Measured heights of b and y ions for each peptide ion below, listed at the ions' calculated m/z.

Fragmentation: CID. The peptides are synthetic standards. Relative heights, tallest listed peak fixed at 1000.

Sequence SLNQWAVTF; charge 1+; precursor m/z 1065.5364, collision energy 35
315.166 (20) b3+; 366.202 (10) y3+; 437.239 (10) y4+; 443.225 (20) b4+; 623.319 (110) y5+
629.304 (260) b5+; 700.341 (270) b6+; 751.377 (40) y6+; 799.410 (1000) b7+; 865.420 (270) y7+
900.457 (930) b8+

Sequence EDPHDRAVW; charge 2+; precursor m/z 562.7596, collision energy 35
205.097 (80) y1+; 304.166 (20) y2+; 392.198 (40) y6++; 411.180 (30) b7++; 440.725 (1000) y7++
460.715 (290) b8++; 498.238 (20) y8++; 531.304 (50) y4+; 646.331 (50) y5+; 783.390 (10) y6+
821.354 (20) b7+; 880.442 (30) y7+; 920.422 (90) b8+

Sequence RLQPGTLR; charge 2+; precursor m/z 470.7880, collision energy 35
175.119 (750) y1+; 248.156 (13) b4++; 270.192 (105) b2+; 272.166 (53) y5++; 276.666 (39) b5++
288.203 (92) y2+; 327.190 (118) b6++; 336.195 (26) y6++; 383.732 (53) b7++; 389.251 (66) y3+
392.737 (53) y7++; 398.251 (842) b3+; 446.272 (132) y4+; 495.304 (53) b4+; 543.325 (763) y5+
552.325 (290) b5+; 653.373 (619) b6+; 671.383 (355) y6+; 766.457 (1000) b7+; 784.468 (684) y7+

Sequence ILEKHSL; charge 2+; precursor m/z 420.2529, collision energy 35
132.102 (21) y1+; 219.134 (147) y2+; 227.175 (295) b2+; 242.660 (21) b4++; 307.169 (21) y5++
311.190 (21) b5++; 354.706 (284) b6++; 356.218 (368) b3+; 363.711 (916) y6++; 484.313 (158) b4+
613.330 (1000) y5+; 621.372 (42) b5+; 708.404 (95) b6+; 726.414 (379) y6+